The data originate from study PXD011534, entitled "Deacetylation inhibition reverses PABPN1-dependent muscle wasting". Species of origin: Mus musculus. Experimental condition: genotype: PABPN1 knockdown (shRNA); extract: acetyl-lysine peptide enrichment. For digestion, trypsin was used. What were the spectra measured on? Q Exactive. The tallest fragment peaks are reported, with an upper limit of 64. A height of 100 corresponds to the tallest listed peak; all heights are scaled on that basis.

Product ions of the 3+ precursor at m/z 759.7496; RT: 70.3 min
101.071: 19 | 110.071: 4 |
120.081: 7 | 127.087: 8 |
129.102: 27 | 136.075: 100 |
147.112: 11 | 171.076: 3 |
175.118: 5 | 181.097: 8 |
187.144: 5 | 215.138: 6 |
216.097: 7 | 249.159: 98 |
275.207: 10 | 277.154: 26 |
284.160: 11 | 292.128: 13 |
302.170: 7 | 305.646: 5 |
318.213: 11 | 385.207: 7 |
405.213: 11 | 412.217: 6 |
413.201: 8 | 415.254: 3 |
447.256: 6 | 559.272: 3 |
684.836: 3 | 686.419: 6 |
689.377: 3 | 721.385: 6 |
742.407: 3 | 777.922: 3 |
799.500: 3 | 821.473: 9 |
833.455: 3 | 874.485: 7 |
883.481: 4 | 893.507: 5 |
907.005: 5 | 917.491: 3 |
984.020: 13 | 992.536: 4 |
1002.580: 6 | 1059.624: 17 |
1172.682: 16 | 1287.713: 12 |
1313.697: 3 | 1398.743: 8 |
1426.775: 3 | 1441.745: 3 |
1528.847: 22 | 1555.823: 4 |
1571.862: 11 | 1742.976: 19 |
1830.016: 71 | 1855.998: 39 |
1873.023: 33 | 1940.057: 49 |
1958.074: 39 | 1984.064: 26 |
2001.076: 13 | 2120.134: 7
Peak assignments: no assignments
Leading candidate: no confident match
Precursor neutral mass: 2276.227 Da